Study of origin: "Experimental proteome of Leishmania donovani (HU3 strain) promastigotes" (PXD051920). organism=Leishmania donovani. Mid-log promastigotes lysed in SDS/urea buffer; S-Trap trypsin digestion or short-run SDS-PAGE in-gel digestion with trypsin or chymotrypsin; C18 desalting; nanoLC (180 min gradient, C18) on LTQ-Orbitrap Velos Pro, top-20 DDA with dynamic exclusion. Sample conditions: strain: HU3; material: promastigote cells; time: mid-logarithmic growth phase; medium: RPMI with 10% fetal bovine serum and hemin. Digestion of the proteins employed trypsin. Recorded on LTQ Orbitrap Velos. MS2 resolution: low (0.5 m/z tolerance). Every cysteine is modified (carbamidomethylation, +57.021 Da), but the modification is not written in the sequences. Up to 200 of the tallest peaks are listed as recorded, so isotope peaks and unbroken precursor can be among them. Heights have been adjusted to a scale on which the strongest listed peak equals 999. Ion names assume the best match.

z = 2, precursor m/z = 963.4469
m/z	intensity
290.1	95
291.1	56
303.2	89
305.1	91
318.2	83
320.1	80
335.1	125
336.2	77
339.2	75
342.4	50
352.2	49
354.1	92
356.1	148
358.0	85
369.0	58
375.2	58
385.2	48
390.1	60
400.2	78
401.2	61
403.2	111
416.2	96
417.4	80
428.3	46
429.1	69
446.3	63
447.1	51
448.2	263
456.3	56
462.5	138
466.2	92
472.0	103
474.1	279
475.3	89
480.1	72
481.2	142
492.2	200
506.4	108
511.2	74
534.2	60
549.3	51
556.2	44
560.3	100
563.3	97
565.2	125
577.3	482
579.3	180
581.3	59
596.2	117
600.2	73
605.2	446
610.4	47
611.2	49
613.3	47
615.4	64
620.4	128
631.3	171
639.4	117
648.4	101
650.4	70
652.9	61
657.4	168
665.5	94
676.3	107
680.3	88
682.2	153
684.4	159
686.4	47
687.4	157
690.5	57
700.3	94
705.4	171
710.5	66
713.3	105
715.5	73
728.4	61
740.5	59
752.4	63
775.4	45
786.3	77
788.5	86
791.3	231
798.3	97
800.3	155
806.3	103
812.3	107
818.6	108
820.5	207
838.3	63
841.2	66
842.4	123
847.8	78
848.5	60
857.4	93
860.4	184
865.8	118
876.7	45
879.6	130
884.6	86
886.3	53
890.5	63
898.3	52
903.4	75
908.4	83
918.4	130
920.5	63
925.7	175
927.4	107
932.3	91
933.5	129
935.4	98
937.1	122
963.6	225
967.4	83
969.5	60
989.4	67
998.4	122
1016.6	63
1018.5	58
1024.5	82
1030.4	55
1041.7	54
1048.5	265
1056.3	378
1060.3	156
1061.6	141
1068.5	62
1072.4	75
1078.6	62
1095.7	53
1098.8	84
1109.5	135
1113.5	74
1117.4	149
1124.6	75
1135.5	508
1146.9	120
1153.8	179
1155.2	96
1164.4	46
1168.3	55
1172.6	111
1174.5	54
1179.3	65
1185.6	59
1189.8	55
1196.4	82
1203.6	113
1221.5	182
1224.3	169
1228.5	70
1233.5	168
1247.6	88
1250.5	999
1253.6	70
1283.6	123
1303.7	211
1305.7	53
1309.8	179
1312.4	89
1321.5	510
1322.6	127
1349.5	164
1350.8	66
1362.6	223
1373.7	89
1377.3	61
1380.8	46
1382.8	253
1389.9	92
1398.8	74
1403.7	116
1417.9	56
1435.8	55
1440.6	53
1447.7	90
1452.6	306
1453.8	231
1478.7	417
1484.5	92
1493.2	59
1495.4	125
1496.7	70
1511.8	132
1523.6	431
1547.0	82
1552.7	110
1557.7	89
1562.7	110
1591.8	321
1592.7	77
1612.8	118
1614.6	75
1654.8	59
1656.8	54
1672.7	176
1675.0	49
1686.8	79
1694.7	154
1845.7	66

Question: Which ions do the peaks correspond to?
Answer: 335.1 y2+ +CR | 448.2 y3+ +I | 577.3 y4+ +E | 705.4 y5+ +Q | 933.5 y7+ +DL | 1048.5 y8+ +D | 1135.5 y9+ +S | 1250.5 y10+ +D | 1321.5 y11+ +A | 1452.6 y12+ +M | 1523.6 y13+ +A | 290.1 b3+ +FAA | 403.2 b4+ +I | 605.2 b6+ +AM | 676.3 b7+ +A | 791.3 b8+ +D | 1221.5 b12+ | 1478.7 b14+ +QE | 1591.8 b15+ +I | 800.3 y6-H2O+ | 1030.4 y8-H2O+ | 1117.4 y9-H2O+ | 385.2 b4-H2O+ | 456.3 b5-H2O+ | 860.4 b9-H2O+ | 375.2 a4+ | 446.3 a5+ | 648.4 a7+ | 1322.6 y11+ M+1 | 1592.7 b15+ M+1

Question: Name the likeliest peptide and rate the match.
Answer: FAAIAMADSDDLQEICR
Reliability: 99%
Lower-ranked matches: n/a